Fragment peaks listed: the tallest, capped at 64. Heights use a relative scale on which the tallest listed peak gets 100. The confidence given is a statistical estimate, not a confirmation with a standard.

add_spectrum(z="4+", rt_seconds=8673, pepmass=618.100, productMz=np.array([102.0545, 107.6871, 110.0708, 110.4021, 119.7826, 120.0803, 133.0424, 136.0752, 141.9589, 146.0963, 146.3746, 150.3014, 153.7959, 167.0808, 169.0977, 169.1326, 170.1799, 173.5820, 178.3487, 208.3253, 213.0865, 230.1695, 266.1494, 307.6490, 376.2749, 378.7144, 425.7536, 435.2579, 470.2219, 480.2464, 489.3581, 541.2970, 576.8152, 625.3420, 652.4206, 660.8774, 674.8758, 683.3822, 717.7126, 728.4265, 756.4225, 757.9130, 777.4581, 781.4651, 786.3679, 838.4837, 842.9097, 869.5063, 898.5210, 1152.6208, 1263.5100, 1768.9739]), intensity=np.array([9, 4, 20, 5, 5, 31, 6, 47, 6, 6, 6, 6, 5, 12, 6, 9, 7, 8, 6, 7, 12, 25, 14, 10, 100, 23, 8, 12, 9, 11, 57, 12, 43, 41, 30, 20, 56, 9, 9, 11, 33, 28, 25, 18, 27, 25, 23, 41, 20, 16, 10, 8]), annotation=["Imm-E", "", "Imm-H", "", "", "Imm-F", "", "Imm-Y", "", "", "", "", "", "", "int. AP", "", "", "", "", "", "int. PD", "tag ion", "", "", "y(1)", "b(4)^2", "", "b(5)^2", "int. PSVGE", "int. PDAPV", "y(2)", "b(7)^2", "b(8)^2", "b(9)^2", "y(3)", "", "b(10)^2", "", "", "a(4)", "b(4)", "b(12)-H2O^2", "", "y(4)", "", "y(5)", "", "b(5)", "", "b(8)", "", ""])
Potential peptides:
- (tmt)-EFLHLPDAPVPSVGEYLK(tmt) [firm, 99%]
Mods: a TMT 6/10/11-plex tag on the N-terminus and a TMT 6/10/11-plex tag on K18 | Elemental formula: C111[13C]8H183N23[15N]2O31 | Monoisotopic mass: 2468.3721 Da | Taxon: Felis catus | Residues the ladder does not order: E1-H4, P6-D7, P11-V13

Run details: Organism(s): Felis catus. Experimental condition: material: kidney cortex. Proteins were cut into peptides with trypsin. The peptides were measured on Orbitrap Fusion Lumos.